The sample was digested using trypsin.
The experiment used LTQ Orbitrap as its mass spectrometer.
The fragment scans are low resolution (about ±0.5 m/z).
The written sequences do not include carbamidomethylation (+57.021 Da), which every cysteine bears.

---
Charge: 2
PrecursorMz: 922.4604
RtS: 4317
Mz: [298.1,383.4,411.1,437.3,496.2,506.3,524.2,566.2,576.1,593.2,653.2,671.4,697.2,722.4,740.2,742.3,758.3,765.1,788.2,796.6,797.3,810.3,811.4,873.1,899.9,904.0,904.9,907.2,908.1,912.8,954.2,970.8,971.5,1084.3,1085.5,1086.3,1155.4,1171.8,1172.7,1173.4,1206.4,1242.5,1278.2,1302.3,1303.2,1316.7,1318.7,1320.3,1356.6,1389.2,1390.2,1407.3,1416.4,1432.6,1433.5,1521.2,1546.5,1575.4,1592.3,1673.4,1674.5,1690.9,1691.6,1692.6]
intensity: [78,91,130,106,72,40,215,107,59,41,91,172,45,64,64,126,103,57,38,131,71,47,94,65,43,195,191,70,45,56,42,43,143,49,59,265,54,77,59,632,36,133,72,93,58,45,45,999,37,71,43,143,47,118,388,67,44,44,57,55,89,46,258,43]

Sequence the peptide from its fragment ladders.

Neutral mass 1842.906 Da (precursor m/z 922.4604, 2+).

Stepping through the y ions from the C-terminus, beginning from water plus a proton (19.018):
y(n) 437.3: +418.3 = a gap that this step does not resolve
y(n) 566.2: +128.9 = E
y(n) 697.2: +131.0 = M
y(n) 811.4: +114.2 = N
y(n) 971.5: +160.1 = C(+57.02)
y(n) 1086.3: +114.8 = D
y(n) 1173.4: +87.1 = S
y(n) 1320.3: +146.9 = F
y(n) 1433.5: +113.2 = L/I
y(n) 1546.5: +113.0 = L/I
The last y ion falls 297.4 short of MH+, which corresponds to a gap consistent with C(+57.02) + H

b ions read from the N-terminal end; the starting point is a proton (1.007):
b(n) 298.1: +297.1 = a gap consistent with C(+57.02) + H
b(n) 411.1: +113.0 = L/I
b(n) 524.2: +113.1 = L/I
b(n) 671.4: +147.2 = F
b(n) 758.3: +86.9 = S
b(n) 1691.6: +933.3 = a gap that this step does not resolve
MH+ less water exceeds the last b ion by 134.3, corresponding to a gap that this step does not resolve

Across the two ladders, b 1691.6 to the complement of y 437.3: 284.0 = a gap consistent with F + H, or H + M(+15.99), or K/Q + R

Partial sequence: [gap 297.1]LLFSDCNME[gap 284.0][gap 134.3]. L = Leu or Ile.

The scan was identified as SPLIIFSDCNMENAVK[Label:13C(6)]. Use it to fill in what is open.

Gap 297.1 -> SPL (297.169)
Gap 284.0 -> NAV (284.148)
Gap 134.3 -> K[Label:13C(6)] (134.115)
Peptide mass: 1842.895 Da (calculated).

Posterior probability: 99%
Annotation: 298.1 = b3; 411.1 = b4; 437.3 = y4; 496.2 = a5; 506.3 = b5-18; 524.2 = b5; 566.2 = y5; 653.2 = b6-18; 671.4 = b6; 697.2 = y6; 740.2 = b7-18; 758.3 = b7; 811.4 = y7; 954.2 = y8-17; 971.5 = y8; 1086.3 = y9; 1155.4 = y10-18; 1173.4 = y10; 1320.3 = y11; 1433.5 = y12; 1546.5 = y13; 1691.6 = b15; 1692.6 = b15 M+1